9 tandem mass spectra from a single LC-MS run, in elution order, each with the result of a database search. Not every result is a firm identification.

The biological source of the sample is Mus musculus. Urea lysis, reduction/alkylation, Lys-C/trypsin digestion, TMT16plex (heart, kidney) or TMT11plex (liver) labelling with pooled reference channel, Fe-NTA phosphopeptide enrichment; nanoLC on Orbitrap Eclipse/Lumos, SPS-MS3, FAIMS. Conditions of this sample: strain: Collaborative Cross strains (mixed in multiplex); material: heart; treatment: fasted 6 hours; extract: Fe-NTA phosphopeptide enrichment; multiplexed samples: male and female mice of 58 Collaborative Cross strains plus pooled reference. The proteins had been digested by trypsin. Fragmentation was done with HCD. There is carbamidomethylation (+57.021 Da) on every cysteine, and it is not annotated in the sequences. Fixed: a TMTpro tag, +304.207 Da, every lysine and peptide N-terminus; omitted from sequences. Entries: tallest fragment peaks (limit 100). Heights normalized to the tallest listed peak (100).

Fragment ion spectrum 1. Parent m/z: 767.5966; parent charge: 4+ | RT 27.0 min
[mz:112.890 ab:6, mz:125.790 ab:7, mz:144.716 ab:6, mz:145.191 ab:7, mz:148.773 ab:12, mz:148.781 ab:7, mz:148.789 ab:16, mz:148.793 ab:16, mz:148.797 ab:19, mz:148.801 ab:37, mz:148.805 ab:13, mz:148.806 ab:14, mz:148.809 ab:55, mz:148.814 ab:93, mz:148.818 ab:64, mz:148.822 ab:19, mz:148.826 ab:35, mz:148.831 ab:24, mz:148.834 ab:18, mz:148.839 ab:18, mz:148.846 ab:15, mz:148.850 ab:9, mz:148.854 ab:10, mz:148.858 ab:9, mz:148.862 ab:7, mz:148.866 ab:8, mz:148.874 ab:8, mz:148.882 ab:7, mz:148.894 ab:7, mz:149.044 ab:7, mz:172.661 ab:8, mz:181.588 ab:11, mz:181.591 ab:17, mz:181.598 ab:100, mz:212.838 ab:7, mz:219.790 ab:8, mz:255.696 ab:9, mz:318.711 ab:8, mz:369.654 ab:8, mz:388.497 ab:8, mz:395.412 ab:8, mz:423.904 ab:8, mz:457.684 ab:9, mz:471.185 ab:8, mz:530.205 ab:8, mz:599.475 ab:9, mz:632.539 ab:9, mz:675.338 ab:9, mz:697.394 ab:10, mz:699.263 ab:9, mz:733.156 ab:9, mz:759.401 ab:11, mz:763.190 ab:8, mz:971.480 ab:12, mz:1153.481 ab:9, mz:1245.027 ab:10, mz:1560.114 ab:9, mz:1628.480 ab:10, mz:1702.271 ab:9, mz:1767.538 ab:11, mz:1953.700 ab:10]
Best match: APHSPES[Phospho]PGHSDNPQSSPDSLEASPR
Match probability: 30%
Also possible: APHSPESPGHSDNPQSS[Phospho]PDSLEASPR (confidence 15%); APHS[Phospho]PESPGHSDNPQSSPDSLEASPR (confidence 5%)
Peaks accounted for (first sequence): y7 at 759.401; y9 at 971.480; b4 at 697.394

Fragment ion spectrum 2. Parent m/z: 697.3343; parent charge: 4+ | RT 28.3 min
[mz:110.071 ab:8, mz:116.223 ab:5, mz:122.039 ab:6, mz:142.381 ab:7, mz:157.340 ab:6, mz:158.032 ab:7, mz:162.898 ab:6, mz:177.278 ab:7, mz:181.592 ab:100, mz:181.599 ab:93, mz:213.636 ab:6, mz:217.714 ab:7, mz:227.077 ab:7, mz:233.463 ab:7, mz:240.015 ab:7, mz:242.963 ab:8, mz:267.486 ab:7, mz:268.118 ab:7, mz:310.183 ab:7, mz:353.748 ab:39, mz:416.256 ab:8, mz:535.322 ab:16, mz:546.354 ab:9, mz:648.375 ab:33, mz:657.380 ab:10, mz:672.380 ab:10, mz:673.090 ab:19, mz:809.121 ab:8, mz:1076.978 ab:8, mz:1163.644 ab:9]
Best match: VMHTQCHST[Phospho]PDSAEDVRK
Match probability: 20%
Also possible: VMHTQCHSTPDS[Phospho]AEDVRK (confidence 15%); VMHTQCHS[Phospho]TPDSAEDVRK (confidence 15%); VMHT[Phospho]QCHSTPDSAEDVRK (confidence 10%)
Peaks accounted for (first sequence): y3++ at 353.748; b2 at 535.322; b3 at 672.380; Imm-H at 110.071

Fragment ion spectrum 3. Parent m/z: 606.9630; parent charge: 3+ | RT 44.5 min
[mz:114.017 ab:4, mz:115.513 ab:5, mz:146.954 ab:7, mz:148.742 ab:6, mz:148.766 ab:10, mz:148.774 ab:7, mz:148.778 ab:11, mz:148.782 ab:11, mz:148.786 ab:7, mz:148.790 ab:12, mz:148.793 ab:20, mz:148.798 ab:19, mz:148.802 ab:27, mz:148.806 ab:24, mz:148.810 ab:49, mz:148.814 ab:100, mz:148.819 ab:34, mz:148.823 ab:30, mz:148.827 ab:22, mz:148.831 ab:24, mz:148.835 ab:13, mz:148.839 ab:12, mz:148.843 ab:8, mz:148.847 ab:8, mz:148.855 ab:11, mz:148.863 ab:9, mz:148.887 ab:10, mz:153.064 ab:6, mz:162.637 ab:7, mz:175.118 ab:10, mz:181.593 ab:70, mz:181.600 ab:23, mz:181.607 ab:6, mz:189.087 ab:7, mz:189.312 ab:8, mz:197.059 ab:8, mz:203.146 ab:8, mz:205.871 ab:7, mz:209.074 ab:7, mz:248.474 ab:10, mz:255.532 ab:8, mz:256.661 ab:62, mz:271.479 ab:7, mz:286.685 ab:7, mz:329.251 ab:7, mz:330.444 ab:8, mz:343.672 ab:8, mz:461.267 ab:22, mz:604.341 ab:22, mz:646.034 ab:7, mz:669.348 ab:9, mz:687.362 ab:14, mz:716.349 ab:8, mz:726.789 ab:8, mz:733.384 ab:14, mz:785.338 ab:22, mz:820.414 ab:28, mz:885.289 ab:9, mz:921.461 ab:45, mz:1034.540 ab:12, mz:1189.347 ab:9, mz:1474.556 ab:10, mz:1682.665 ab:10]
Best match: SS[Phospho]PELTSESLTQR
Match probability: 80%
Also possible: S[Phospho]SPELTSESLTQR (confidence 15%)
Peaks accounted for (first sequence): y1 at 175.118; y5 at 604.341; y6 at 733.384; y7 at 820.414; y8 at 921.461; y9 at 1034.540; b4 at 785.338; y6-NH3 at 716.349; b2-H3PO4 at 461.267; b4-H3PO4 at 687.362

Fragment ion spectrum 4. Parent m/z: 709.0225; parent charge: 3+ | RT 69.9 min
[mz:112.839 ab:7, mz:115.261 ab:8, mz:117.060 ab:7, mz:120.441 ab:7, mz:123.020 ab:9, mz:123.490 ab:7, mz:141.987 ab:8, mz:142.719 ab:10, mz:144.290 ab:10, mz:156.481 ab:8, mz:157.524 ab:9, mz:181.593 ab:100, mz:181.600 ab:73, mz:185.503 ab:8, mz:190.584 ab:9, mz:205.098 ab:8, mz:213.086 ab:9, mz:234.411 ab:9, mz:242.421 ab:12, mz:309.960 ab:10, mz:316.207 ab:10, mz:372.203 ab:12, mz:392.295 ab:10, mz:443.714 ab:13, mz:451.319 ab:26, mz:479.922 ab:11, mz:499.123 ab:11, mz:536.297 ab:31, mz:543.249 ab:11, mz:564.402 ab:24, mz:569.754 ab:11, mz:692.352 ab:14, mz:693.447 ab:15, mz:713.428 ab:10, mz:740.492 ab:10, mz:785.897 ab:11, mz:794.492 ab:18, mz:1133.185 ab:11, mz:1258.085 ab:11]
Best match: SGSSS[Phospho]PDSEITELK
Match probability: 65%
Also possible: SGSS[Phospho]SPDSEITELK (confidence 15%); SGSSSPDS[Phospho]EITELK (confidence 5%)
Peaks accounted for (first sequence): y1 at 451.319; y2 at 564.402; y3 at 693.447; y4 at 794.492; b3 at 536.297; b5-H3PO4 at 692.352

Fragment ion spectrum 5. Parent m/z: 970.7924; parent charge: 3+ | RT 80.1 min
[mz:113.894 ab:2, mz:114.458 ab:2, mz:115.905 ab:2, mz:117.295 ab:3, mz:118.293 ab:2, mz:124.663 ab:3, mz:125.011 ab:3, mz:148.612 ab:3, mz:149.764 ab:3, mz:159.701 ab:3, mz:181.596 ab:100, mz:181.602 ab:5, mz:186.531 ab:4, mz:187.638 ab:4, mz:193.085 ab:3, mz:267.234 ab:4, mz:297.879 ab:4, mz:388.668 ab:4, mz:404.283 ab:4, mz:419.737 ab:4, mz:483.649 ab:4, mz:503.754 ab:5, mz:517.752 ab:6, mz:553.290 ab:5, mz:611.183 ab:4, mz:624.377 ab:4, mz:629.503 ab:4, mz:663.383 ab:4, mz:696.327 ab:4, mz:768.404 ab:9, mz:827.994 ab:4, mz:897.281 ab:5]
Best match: VHT[Phospho]PSGAVEECYVSELDSDK
Match probability: 75%
Also possible: VHTPS[Phospho]GAVEECYVSELDSDK (confidence 15%)
Peaks accounted for (first sequence): y4 at 768.404; b1 at 404.283; b7++ at 517.752; b10++ at 696.327; b3-H3PO4 at 624.377

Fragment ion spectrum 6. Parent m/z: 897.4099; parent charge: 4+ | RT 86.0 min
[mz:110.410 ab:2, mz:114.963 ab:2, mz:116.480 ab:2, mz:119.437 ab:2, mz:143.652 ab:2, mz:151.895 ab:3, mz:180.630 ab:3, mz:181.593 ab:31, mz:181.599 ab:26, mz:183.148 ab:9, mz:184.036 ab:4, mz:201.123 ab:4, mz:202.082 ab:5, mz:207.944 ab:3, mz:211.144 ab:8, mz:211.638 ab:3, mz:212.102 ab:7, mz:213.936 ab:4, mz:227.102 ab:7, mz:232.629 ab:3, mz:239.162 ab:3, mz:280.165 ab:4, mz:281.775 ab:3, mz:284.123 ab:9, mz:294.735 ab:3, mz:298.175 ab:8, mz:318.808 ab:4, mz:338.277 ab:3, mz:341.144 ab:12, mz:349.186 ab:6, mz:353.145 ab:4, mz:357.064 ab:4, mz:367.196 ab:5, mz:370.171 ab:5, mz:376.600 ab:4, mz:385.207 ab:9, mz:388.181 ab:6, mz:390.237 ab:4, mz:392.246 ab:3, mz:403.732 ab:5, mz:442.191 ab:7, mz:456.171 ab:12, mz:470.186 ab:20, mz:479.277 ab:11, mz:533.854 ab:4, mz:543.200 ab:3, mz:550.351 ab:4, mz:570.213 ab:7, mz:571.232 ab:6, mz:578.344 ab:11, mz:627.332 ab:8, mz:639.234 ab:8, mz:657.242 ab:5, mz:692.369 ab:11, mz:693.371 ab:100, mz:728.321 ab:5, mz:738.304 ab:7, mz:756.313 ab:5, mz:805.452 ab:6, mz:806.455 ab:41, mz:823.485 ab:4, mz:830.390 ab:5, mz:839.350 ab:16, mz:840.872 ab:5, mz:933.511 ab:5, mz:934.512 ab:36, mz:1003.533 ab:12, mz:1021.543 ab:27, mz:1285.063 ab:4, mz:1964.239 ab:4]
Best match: SSVDIQSPEGGDNSVPLSSIEQTPNEES[Phospho]SNV
Match probability: 25%
Also possible: SSVDIQSPEGGDNSVPLSSIEQTPNEESS[Phospho]NV (confidence 25%); SSVDIQSPEGGDNSVPLSSIEQT[Phospho]PNEESSNV (confidence 20%); SSVDIQSPEGGDNS[Phospho]VPLSSIEQTPNEESSNV (confidence 10%)
Peaks accounted for (first sequence): b1 at 392.246; b2 at 479.277; b3 at 578.344; b4 at 693.371; b5 at 806.455; b6 at 934.512; b7 at 1021.543; y4-H3PO4 at 388.181; b7-H2O at 1003.533; a3 at 550.351; internal PLS-H2O at 280.165; internal PEG at 284.123; internal PLS at 298.175; internal PNE at 341.144; internal PLSS at 385.207; internal QSPE at 442.191; internal PEGGD at 456.171; internal PNEE at 470.186; internal PEGGDN at 570.213; internal PLSSIE at 627.332

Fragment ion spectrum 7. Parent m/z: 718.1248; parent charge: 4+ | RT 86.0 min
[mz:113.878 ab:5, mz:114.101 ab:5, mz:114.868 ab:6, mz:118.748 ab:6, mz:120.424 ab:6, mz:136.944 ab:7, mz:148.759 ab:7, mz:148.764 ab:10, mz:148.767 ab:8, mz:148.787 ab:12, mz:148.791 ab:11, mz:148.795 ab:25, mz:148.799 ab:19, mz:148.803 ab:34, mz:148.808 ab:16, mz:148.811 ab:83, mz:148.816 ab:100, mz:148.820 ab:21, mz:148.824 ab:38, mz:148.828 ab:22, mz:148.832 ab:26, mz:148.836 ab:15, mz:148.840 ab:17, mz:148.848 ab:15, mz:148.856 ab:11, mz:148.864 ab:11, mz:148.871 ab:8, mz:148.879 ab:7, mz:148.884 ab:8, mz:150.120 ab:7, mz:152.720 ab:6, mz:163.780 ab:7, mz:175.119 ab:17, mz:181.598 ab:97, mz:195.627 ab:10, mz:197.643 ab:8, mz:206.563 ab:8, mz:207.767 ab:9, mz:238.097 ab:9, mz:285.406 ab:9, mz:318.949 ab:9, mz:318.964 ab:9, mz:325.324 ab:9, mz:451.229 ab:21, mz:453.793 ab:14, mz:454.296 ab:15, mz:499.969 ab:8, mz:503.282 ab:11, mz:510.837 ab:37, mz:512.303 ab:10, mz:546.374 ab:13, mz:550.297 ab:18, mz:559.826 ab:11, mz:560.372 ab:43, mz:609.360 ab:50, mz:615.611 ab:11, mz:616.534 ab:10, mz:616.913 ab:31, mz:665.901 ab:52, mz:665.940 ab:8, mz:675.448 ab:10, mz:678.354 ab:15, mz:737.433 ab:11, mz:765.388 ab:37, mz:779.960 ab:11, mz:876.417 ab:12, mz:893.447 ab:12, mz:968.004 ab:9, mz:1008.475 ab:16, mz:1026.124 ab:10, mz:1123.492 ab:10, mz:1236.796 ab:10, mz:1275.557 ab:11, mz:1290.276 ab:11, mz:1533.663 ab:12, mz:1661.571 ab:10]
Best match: KTS[Phospho]LVIVESTDDQSQVFER
Match probability: 60%
Also possible: KT[Phospho]SLVIVESTDDQSQVFER (confidence 35%)
Peaks accounted for (first sequence): y1 at 175.119; y3 at 451.229; y4 at 550.297; y5 at 678.354; y6 at 765.388; y7 at 893.447; y8 at 1008.475; y9 at 1123.492; y15++ at 876.417; b3++ at 503.282; b4++ at 559.826; b5++ at 609.360; b6++ at 665.901; b8++ at 779.960; b3-H3PO4++ at 454.296; b4-H3PO4++ at 510.837; b5-H3PO4++ at 560.372; b6-H3PO4++ at 616.913

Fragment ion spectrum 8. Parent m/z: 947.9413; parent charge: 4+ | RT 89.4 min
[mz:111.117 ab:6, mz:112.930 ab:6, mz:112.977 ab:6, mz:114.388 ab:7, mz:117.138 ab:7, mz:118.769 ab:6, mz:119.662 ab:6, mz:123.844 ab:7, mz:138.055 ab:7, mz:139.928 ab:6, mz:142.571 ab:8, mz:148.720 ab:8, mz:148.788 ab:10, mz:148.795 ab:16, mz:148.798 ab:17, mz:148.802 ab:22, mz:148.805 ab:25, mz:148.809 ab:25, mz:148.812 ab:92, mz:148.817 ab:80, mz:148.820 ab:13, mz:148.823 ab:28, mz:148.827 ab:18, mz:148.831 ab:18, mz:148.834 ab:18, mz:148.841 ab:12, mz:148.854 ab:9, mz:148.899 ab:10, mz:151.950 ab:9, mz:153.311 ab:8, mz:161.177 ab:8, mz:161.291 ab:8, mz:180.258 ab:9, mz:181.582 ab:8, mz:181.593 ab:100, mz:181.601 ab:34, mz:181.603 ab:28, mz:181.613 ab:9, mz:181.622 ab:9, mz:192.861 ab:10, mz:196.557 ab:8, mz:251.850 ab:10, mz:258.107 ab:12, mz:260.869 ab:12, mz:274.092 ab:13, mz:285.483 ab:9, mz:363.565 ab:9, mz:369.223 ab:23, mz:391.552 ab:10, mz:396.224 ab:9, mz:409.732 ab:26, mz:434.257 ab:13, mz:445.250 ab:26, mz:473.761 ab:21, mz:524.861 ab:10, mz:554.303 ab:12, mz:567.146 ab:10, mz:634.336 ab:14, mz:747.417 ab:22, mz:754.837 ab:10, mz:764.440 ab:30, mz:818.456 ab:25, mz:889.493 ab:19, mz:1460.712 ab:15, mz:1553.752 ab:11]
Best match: EAELAAGEAAAGDSTPGSSPSSLYY[Phospho]EEPLGQPPR
Match probability: 50%
Also possible: EAELAAGEAAAGDSTPGSSPSSLY[Phospho]YEEPLGQPPR (confidence 30%)
Peaks accounted for (first sequence): y3 at 369.223; y5 at 554.303; y7 at 764.440; b1 at 434.257; b3 at 634.336; b4 at 747.417; b5 at 818.456; b6 at 889.493; b13 at 1460.712

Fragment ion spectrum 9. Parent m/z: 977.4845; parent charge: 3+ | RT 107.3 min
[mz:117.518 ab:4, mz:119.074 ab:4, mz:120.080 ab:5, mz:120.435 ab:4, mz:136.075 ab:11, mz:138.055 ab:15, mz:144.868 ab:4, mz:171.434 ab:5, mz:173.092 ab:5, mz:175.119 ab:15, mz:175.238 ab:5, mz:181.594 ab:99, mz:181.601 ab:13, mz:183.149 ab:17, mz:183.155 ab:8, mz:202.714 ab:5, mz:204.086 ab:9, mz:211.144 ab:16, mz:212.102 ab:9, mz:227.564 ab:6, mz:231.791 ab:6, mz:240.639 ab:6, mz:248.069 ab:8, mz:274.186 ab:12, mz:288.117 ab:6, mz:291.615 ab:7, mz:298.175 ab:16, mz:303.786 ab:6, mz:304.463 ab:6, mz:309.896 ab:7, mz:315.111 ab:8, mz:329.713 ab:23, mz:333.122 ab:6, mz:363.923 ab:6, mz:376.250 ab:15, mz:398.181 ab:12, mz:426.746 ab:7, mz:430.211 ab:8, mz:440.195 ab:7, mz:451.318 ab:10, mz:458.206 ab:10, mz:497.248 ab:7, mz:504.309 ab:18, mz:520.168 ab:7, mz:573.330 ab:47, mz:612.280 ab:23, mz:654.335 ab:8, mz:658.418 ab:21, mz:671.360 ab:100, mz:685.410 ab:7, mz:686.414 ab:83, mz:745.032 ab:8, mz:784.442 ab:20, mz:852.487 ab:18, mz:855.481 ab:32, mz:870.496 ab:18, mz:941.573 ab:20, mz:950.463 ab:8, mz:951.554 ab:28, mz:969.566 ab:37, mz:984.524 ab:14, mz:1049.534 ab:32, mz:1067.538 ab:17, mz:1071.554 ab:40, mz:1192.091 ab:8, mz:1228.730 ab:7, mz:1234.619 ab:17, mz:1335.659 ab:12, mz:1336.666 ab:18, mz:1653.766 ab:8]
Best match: AQS[Phospho]LPSVPLSCATYSEALPNWVR
Match probability: 99%
Formula: C121[13C]7H202N31[15N]2O41PS
Error: -1.8 ppm
Peaks accounted for: y1 at 175.119; y2 at 274.186; y5 at 671.360; y6 at 784.442; y7 at 855.481; y8 at 984.524; y9 at 1071.554; y10 at 1234.619; y11 at 1335.659; y14 at 1653.766; b1 at 376.250; b2 at 504.309; b7 at 1067.538; y5-NH3 at 654.335; b3-H3PO4 at 573.330; b4-H3PO4 at 686.414; b6-H3PO4 at 870.496; b6-H2O at 950.463; b7-H3PO4 at 969.566; b7-H2O at 1049.534; internal AT at 173.092; internal LP-CO at 183.149; internal LP at 211.144; internal PN at 212.102; internal SC at 248.069; internal SEA at 288.117; internal LPS at 298.175; internal CAT-H2O at 315.111; internal CAT at 333.122; internal PNW at 398.181; internal PLSC at 458.206; internal PNWV at 497.248; Imm-Y at 136.075; y11 13C at 1336.666